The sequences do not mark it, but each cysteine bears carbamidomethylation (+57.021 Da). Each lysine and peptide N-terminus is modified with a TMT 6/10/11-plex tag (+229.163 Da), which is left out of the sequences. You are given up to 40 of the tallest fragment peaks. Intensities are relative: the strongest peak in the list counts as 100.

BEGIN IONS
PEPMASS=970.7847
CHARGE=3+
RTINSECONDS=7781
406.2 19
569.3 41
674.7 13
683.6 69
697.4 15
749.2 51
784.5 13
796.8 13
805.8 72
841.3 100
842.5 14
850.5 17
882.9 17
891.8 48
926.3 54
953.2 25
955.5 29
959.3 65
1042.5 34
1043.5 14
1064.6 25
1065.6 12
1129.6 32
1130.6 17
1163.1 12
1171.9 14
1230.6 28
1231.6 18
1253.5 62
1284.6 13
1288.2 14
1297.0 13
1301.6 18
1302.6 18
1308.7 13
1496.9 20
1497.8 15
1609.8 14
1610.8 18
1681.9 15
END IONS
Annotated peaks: y4 (406.2); y5 +Y (569.3); y6 +Q (697.4); y7 +S (784.5); y9 +NG (955.5); y10 +S (1042.5); y11 +S (1129.6); y12 +T (1230.6); y13 +A (1301.6); b6 (850.5); b11 (1308.7); b12(2+) +G (683.6); b13 +M (1496.9); b13(2+) (749.2); b14 +L (1609.8); b14(2+) (805.8); b16(2+) +AT (891.8); b22(2+) (1171.9); b23(2+) +Y (1253.5); b24(2+) +S (1297.0); y13-NH3 (1284.6); b17-H2O(2+) (926.3); y8 or b15(2+) (841.3); y10 isotope (1043.5); y11 isotope (1130.6); y12 isotope (1231.6); y13 isotope (1302.6); b13 isotope (1497.8)
Candidate: FSASDLTNGADGMLATSSNGSQYSGSR [0.99]
Modifications: only the fixed ones
Elemental formula: C116[13C]4H189N34[15N]O47S
Calculated mass: 2909.3300 Da
Matched intensity: 78%
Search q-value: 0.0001
Taxon: Homo sapiens
Neutral mass: 2909.332 Da

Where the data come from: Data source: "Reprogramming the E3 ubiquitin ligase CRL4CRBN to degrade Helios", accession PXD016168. The material is from Homo sapiens. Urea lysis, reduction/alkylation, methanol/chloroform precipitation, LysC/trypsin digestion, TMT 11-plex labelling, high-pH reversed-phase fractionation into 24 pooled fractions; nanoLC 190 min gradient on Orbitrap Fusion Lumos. Sample details: run type: fraction series; strain: Jurkat; material: cells; health: T-cell acute lymphoblastic leukemia cell line; time: 4 hours; tmt channels: vehicle (DMSO) x3, ALV1 1 µM, ALV2 1 µM; fraction: 12. enzyme=trypsin. Acquisition: CID on Orbitrap Fusion Lumos. Low-resolution MS/MS; allow 0.5 m/z on fragment masses.